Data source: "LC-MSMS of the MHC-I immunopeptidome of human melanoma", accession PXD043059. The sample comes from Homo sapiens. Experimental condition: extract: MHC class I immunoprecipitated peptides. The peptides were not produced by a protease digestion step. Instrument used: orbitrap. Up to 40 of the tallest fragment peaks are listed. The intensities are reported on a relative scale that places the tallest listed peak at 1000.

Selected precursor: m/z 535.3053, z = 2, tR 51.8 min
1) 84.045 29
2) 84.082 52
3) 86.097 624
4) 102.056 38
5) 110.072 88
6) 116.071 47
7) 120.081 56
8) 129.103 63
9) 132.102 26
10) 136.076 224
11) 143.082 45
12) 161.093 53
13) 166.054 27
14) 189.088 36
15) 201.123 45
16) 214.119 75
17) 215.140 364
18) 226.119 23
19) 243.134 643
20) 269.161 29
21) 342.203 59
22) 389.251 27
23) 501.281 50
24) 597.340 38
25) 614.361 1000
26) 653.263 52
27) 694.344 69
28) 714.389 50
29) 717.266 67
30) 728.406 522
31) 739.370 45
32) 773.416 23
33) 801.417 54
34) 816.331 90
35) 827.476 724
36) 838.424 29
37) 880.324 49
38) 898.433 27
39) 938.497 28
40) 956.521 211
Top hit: IEVNPQTRI
Assignment confidence: 99%
Mods: none
Formula: C46H80N14O15
Matched intensity: 76%
Protein match: Ribosomal RNA small subunit methyltransferase NEP1 (EMG1, Q92979)
Precursor neutral mass: 1068.596 Da
Order not shown by the fragments: P5-Q6, T7-R8
Labelled peaks: 84.045 (imm E-H2O), 86.097 (imm L/I), 102.056 (imm E), 132.102 (y1), 214.119 (internal VN), 215.140 (a2), 226.119 (internal PQ), 243.134 (b2), 342.203 (b3), 389.251 (y3), 597.340 (y5-NH3), 614.361 (y5), 728.406 (y6), 827.476 (y7), 956.521 (y8)